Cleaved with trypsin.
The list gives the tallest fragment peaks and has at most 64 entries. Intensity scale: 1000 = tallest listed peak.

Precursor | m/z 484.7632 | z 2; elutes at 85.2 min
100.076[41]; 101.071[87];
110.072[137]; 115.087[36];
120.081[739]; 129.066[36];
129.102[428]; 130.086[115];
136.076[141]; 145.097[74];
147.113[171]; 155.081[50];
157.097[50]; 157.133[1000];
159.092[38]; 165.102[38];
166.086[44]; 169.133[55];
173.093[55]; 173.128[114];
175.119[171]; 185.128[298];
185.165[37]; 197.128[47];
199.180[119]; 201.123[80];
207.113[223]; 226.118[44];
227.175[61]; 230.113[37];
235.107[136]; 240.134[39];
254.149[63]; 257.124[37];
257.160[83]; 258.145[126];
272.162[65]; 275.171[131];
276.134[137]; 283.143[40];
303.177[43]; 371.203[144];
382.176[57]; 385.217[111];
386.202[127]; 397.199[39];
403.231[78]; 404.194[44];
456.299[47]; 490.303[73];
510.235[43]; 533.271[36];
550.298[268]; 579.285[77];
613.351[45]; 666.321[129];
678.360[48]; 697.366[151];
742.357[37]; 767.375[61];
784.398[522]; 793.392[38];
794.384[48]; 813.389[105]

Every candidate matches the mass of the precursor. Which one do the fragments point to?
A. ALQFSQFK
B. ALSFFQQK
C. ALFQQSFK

Pick B, ALSFFQQK. For the b and y ions, the match counts are 3 for A, 8 for B and 3 for C.

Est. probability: 99%
Fragment ions: imm Q = 101.071, imm F = 120.081, y1-H2O = 129.102, y1-NH3 = 130.086, y1 = 147.113, a2 = 157.133, int(LS-CO) = 173.128, b2 = 185.128, int(LS) = 201.123, int(SF-CO) = 207.113, int(SF) = 235.107, b3-H2O = 254.149, int(QQ) = 257.124, y2-H2O = 257.160, y2-NH3 = 258.145, b3 = 272.162, y2 = 275.171, int(FQ) = 276.134, int(SFF) = 382.176, y3-H2O = 385.217, y3-NH3 = 386.202, y3 = 403.231, int(FQQ) = 404.194, int(SFFQ) = 510.235, y4-NH3 = 533.271, y4 = 550.298, y5 = 697.366, y6-NH3 = 767.375, y6 = 784.398